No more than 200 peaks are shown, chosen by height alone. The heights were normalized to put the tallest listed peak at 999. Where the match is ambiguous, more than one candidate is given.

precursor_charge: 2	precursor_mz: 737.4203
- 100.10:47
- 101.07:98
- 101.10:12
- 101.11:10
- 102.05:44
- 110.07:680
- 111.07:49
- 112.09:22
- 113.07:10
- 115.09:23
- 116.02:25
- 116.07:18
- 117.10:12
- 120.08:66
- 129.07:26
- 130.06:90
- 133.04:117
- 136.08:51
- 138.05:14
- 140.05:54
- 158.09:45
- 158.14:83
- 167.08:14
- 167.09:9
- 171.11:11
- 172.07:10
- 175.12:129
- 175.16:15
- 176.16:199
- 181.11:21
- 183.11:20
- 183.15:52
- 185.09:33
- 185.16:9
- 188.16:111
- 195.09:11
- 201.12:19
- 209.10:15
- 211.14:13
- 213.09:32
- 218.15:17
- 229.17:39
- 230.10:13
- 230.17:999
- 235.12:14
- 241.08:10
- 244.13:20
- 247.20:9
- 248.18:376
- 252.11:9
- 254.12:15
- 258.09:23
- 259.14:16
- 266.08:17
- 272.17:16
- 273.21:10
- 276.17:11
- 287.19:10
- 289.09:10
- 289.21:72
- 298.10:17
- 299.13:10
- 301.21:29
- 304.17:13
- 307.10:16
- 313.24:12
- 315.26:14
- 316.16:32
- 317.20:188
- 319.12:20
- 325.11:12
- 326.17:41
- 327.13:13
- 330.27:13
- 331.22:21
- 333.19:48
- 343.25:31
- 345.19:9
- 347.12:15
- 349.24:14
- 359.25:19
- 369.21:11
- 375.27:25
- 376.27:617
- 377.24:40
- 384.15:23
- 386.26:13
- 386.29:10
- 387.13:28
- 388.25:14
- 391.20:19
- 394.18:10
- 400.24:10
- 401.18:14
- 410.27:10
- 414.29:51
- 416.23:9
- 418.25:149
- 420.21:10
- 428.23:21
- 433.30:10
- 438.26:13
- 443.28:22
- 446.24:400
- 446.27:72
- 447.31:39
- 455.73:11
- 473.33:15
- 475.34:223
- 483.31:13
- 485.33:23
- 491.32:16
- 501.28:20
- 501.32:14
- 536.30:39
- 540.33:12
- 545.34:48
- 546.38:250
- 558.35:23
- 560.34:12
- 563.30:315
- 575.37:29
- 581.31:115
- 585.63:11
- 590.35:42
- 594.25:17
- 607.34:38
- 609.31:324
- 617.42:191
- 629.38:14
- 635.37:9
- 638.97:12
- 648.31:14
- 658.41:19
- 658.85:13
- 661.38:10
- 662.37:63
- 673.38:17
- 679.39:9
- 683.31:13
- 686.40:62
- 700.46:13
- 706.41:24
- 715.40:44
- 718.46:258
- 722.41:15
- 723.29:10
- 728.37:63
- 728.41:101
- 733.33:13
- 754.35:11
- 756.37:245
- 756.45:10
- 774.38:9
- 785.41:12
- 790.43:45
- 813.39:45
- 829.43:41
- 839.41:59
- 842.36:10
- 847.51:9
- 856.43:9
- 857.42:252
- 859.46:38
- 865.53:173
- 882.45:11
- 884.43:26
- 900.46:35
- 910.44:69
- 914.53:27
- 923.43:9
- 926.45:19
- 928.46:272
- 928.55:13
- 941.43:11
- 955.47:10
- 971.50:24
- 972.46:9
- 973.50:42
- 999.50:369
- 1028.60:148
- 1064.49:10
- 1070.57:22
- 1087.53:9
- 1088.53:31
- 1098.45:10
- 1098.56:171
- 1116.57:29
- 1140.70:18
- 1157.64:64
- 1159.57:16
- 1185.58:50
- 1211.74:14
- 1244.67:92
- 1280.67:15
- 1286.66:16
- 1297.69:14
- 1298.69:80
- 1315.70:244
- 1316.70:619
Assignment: (+229.16)-SEYFTAAVK(+229.16) (0.99)
Modified residues: a TMT 6/10/11-plex tag on the N-terminus and a TMT 6/10/11-plex tag on K9 | Chemical formula: C63[13C]8H110N12[15N]2O19 | Theoretical neutral mass: 1472.8281 Da | Protein's organism: Nematostella vectensis | Order not fixed by the main ion series: none
Peak labels: 102.05 (imm E) | 120.08 (imm F) | 136.08 (imm Y) | 171.11 (internal AV) | 230.17 (intact tag) | 244.13 (internal TAA) | 289.21 (a1) | 317.20 (b1) | 359.25 (y1-NH3) | 376.27 (y1) | 391.20 (internal FTAA) | 418.25 (a2) | 428.23 (b2-H2O) | 446.24 (b2) | 475.34 (y2) | 546.38 (y3) | 581.31 (a3) | 609.31 (b3) | 617.42 (y4) | 700.46 (y5-H2O) | 718.46 (y5) | 728.37 (a4) | 728.41 (precursor-H2O++) | 756.37 (b4) | 829.43 (a5) | 839.41 (b5-H2O) | 847.51 (y6-H2O) | 857.42 (b5) | 865.53 (y6) | 900.46 (a6) | 910.44 (b6-H2O) | 928.46 (b6) | 971.50 (a7) | 999.50 (b7) | 1028.60 (y7) | 1070.57 (a8) | 1098.56 (b8) | 1157.64 (y8)

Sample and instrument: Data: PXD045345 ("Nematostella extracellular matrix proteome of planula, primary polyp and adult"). The sample comes from Nematostella vectensis. Recorded for this sample: material: decellularized mesoglea (extracellular matrix). Proteins were digested with trypsin. Spectrometer: Q Exactive.